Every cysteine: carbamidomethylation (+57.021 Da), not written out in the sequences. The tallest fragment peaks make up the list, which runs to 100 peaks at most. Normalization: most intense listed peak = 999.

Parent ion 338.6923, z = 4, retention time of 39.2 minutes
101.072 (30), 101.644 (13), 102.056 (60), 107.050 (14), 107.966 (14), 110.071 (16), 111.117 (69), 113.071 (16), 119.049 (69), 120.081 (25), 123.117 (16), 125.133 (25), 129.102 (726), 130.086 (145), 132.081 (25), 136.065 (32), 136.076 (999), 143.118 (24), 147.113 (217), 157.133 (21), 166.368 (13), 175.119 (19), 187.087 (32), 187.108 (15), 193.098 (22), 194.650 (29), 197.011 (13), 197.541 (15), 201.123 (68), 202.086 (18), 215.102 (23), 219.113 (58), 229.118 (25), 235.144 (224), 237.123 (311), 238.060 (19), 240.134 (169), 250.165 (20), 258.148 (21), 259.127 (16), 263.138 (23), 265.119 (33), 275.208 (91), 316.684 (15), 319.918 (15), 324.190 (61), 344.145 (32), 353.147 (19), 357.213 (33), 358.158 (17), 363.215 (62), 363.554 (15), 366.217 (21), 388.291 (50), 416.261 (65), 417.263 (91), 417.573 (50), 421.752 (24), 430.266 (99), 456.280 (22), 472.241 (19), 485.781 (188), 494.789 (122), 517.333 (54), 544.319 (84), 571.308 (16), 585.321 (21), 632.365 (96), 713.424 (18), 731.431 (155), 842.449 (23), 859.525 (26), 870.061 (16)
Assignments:
ion	m/z
y1	147.113
y2	275.208
y3	388.291
y3++	194.650
y4	517.333
y5	632.365
y5++	316.684
y6	731.431
y6++	366.217
y7	859.525
y7++	430.266
y8++	494.789
y9++	544.319
y9+++	363.215
y10+++	417.573
b2	265.119
y1-H2O	129.102
y1-NH3	130.086
y4-H2O++	250.165
y6-H2O	713.424
y6-H2O++	357.213
y7-NH3++	421.752
y8-H2O++	485.781
a2	237.123
internal-VD-CO	187.108
internal-VE-CO	201.123
internal-VD	215.102
internal-VE	229.118
internal-YV-CO	235.144
internal-YV	263.138
internal-VDE	344.145
internal-DEL	358.158
internal-VEKV	456.280
internal-EKVD	472.241
imm. E	102.056
imm. Y	136.076
Best candidate: TYVEKVDELKK
Match probability: 99%
Modifications: none; Theoretical neutral mass: 1350.7395 Da; Precursor mass error: +0.5 ppm; Explained intensity: 78%; Bonds covered: 10 of 10; Protein: Acyl-CoA-binding protein (Dbi, P31786); Residues: 73-83

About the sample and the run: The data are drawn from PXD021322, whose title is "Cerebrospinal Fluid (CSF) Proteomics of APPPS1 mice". Biological source: Mus musculus. Sample details: material: cerebrospinal fluid; time: adult. The digestion used trypsin. The instrument in this experiment was Q Exactive; ions were fragmented by HCD.